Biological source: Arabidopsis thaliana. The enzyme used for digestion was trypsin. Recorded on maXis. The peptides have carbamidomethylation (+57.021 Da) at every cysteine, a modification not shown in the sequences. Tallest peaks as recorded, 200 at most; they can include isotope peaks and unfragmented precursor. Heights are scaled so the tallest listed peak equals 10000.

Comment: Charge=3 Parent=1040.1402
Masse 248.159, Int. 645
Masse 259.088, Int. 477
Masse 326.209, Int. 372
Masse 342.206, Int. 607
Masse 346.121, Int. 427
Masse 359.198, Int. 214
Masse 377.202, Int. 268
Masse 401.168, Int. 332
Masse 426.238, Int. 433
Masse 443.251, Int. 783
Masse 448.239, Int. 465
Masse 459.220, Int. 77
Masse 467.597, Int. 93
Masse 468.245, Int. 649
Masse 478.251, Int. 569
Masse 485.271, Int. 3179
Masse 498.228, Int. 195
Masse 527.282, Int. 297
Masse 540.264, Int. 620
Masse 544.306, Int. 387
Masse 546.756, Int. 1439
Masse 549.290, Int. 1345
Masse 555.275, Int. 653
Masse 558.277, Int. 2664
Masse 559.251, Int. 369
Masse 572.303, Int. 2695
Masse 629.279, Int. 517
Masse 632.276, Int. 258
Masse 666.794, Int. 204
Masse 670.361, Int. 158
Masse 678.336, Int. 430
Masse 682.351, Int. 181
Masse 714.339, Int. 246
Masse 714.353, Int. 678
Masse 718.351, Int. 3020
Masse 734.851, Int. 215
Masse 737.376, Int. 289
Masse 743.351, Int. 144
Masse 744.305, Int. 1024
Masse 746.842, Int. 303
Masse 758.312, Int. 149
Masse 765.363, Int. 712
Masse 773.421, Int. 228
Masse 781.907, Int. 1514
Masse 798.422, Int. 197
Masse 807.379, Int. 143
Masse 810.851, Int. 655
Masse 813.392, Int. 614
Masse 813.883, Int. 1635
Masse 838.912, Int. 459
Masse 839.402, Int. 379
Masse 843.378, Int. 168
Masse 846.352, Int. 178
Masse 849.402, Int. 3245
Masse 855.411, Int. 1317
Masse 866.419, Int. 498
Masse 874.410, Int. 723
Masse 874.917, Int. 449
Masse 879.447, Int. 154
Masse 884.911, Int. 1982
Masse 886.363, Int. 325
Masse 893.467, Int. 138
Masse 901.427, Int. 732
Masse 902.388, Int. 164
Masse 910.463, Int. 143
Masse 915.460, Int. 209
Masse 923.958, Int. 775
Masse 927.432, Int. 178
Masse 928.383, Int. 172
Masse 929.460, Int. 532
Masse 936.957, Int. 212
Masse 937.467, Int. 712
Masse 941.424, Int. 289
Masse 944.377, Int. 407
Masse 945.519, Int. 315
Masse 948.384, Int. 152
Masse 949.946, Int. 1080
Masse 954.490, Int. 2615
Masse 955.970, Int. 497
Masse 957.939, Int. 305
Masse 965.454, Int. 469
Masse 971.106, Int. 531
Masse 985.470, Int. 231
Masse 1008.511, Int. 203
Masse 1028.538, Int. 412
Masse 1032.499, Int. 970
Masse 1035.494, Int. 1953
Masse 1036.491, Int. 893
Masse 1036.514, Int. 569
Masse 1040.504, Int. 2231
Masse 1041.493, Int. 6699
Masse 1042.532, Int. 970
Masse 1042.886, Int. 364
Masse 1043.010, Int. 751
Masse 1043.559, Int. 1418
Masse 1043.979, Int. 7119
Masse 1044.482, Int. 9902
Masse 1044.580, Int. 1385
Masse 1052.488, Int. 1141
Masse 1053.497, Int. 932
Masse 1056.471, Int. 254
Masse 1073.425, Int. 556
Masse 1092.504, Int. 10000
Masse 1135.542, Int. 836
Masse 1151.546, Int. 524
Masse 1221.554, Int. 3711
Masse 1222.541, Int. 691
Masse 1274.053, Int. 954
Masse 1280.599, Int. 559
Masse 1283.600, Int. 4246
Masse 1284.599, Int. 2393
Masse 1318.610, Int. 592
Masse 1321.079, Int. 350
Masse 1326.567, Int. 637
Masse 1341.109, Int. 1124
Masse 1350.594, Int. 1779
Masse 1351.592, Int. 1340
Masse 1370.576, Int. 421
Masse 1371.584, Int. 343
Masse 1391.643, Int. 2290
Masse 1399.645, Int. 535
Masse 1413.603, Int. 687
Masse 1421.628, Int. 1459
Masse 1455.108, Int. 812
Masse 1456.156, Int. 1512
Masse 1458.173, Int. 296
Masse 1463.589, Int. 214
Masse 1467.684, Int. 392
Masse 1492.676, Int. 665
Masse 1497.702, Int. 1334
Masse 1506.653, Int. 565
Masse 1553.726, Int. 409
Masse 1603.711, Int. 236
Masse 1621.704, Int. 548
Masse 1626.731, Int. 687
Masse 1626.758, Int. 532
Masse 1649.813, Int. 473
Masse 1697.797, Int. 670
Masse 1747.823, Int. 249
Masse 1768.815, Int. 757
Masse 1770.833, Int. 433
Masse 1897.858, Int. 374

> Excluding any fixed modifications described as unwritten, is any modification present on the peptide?
No reportable modification.

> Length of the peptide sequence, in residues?
A total of 30 residues.

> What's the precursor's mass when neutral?
Neutral mass = 3 × (m/z − 1.00728) = 3117.399 Da.

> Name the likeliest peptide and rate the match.
SGLNISPDAVADEEVEAAEEPETSEATETK (confident)

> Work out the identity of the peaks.
| m/z | ion |
|---|---|
| 248.159 | y2 |
| 359.198 | y3-H2O |
| 377.202 | y3 |
| 401.168 | EAAE internal |
| 468.245 | b5-NH3 |
| 478.251 | y4 |
| 485.271 | b5 |
| 498.228 | y9++ |
| 544.306 | a6 |
| 546.756 | y10++ |
| 549.290 | y5 |
| 555.275 | b6-NH3 |
| 572.303 | b6 |
| 666.794 | y12-H2O++ |
| 678.336 | y6 |
| 746.842 | y14++ |
| 765.363 | y7 |
| 855.411 | b9 |
| 866.419 | y8 |
| 937.467 | b10-NH3 |
| 954.490 | b10 |
| 1008.511 | b11-NH3 |
| 1092.504 | y10 |
| 1221.554 | y11 |
| 1274.053 | y24++ |
| 1350.594 | y12 |
| 1351.592 | y12 13C |
| 1421.628 | y13 |
| 1492.676 | y14 |
| 1497.702 | b15 |
| 1603.711 | y15-H2O |
| 1621.704 | y15 |
| 1626.758 | b16 |
| 1697.797 | b17 |
| 1768.815 | b18 |
| 1897.858 | b19 |

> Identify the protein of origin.
Endoplasmin homolog (AN1_LOCUS19156, A0A654FS92), residues 768 to 797; number of other genes with the same peptide: 1.

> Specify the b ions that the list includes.
b5, b6, b9, b10, b15, b16, b17, b18 and b19.

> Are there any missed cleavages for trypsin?
Count: 0.

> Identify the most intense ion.
For m/z 1092.504, the assignment is y10: the last 10 residues (PETSEATETK), charge 1+.